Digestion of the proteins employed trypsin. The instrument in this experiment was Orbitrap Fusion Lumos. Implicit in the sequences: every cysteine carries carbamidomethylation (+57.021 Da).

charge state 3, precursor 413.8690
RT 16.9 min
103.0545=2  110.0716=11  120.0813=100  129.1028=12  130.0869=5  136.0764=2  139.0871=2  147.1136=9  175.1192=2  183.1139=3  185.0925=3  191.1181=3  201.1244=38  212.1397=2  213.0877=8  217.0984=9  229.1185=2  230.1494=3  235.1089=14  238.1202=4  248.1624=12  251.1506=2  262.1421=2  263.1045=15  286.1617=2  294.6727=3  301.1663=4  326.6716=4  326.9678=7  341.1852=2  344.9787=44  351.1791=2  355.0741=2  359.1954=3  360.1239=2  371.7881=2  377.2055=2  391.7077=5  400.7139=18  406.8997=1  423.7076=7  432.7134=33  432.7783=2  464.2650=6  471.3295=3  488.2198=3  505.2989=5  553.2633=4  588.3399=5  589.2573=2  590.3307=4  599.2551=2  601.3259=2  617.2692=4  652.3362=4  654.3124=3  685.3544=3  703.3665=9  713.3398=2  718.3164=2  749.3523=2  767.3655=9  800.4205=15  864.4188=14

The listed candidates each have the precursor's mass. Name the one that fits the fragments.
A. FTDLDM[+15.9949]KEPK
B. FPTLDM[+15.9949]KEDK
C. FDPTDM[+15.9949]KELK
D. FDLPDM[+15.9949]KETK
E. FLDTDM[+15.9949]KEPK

Result: D, FDLPDM[+15.9949]KETK.

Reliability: confident
Fragment annotation: 147.1136 = y1+; 248.1624 = y2+; 377.2055 = y3+; 505.2989 = y4+; 652.3362 = y5+; 326.6716 = y5++; 767.3655 = y6+; 864.4188 = y7+; 432.7134 = y7++; 263.1045 = b2+; 129.1028 = y1-H2O+; 130.0869 = y1-NH3+; 230.1494 = y2-H2O+; 359.1954 = y3-H2O+; 588.3399 = y5-CH4SO+; 294.6727 = y5-CH4SO++; 703.3665 = y6-CH4SO+; 749.3523 = y6-H2O+; 800.4205 = y7-CH4SO+; 400.7139 = y7-CH4SO++; 423.7076 = y7-H2O++; 235.1089 = a2+; 185.0925 = int. PD-CO; 201.1244 = int. DL-CO; 213.0877 = int. PD; 229.1185 = int. DL; 360.1239 = int. PDM[+15.9949]; 488.2198 = int. PDM[+15.9949]K; 718.3164 = int. PDM[+15.9949]KET; 120.0813 = immonium F